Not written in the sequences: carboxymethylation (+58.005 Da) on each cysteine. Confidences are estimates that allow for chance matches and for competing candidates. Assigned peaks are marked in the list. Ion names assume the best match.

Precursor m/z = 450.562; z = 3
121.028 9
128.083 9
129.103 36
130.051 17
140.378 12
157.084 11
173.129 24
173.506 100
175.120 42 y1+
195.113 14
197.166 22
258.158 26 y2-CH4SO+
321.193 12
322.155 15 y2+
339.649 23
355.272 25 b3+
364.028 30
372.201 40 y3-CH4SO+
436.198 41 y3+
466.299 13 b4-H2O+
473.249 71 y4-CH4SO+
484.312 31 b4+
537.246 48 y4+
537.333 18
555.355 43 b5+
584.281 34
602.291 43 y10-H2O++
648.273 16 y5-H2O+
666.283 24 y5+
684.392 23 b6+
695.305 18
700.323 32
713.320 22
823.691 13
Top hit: KLLEAEETNM[+15.9949]R (confidence 99%)
Formula: C55H96N16O21S
Calculated mass: 1348.6657 Da
Explained intensity: 52%
Neutral mass: 1348.664 Da
Order taken from the database: K1-L3

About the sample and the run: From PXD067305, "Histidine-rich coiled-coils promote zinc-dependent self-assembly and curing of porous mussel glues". The sample was taken from Mytilus edulis. Digested with trypsin. Spectrometer: Orbitrap Fusion.